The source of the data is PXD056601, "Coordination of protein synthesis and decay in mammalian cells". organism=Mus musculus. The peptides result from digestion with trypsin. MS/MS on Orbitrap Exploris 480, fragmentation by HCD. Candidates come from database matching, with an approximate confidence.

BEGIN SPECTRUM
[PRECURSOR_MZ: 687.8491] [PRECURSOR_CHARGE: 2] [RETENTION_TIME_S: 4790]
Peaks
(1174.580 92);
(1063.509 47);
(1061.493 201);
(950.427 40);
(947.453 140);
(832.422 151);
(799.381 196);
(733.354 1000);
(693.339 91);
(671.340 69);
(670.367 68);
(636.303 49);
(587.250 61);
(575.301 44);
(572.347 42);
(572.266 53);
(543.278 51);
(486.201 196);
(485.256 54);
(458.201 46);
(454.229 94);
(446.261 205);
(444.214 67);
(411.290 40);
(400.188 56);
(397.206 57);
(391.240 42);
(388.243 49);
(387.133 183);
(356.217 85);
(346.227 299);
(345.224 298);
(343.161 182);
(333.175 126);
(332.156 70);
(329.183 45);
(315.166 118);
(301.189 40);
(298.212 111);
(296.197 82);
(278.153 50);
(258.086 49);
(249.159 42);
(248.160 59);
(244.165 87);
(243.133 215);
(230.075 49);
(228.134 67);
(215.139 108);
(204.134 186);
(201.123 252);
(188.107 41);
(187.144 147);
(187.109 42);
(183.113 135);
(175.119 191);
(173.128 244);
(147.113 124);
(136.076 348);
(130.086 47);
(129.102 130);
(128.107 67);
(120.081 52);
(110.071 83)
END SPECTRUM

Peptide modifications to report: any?
Yes. What should be reported: carbamidomethylation on C8.

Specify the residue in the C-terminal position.
Lysine [K].

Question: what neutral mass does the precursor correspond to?
Take the m/z, subtract 1.00728, multiply what remains by 2, and you get 1373.684 Da.

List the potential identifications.
VTLNDVPC[Carbamidomethyl]EVTK
Match probability: 99%

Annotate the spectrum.
147.113 y1; 248.160 y2; 636.303 y5; 733.354 y6; 832.422 y7; 947.453 y8; 1061.493 y9; 1174.580 y10; 201.123 b2; 543.278 b5; 129.102 y1-H2O; 130.086 y1-NH3; 183.113 b2-H2O; 296.197 b3-H2O; 173.128 a2; 329.183 internal TLN; 343.161 internal LND; 387.133 internal PC[Carbamidomethyl]E; 486.201 internal VPC[Carbamidomethyl]E; 587.250 internal PC[Carbamidomethyl]EVT

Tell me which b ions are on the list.
b2 and b5.